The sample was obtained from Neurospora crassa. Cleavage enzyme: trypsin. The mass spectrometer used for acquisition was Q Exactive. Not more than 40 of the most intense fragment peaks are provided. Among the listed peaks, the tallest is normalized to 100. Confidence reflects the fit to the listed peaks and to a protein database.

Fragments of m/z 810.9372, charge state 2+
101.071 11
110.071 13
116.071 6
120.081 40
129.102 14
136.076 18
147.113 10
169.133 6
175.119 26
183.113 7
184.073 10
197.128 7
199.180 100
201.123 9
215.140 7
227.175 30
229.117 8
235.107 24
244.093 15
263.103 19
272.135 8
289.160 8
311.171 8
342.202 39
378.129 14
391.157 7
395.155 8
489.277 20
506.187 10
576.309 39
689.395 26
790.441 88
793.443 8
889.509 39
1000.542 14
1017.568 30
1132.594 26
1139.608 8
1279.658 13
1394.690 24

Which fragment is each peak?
[(175.119, "y1 +R"), (289.160, "y2 +N"), (576.309, "y5 +SSL"), (689.395, "y6 +L"), (790.441, "y7 +T"), (889.509, "y8 +V"), (1017.568, "y9 +Q"), (1279.658, "y11 +FD"), (1394.690, "y12 +D"), (227.175, "b2 +LI"), (342.202, "b3 +D"), (1132.594, "b10"), (272.135, "y2-NH3"), (1000.542, "y9-NH3"), (199.180, "a2"), (183.113, "VT-H2O internal"), (197.128, "TL-H2O internal"), (201.123, "VT internal"), (215.140, "TL internal"), (229.117, "ID internal"), (235.107, "DF-CO internal"), (244.093, "DQ internal"), (263.103, "DF internal"), (378.129, "DFD internal"), (506.187, "DFDQ internal"), (101.071, "Q immonium"), (120.081, "F immonium")]

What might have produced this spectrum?
LIDFDQVTLSSLNR - confident, 99%

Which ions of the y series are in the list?
y1, y2, y5, y6, y7, y8, y9, y11 and y12.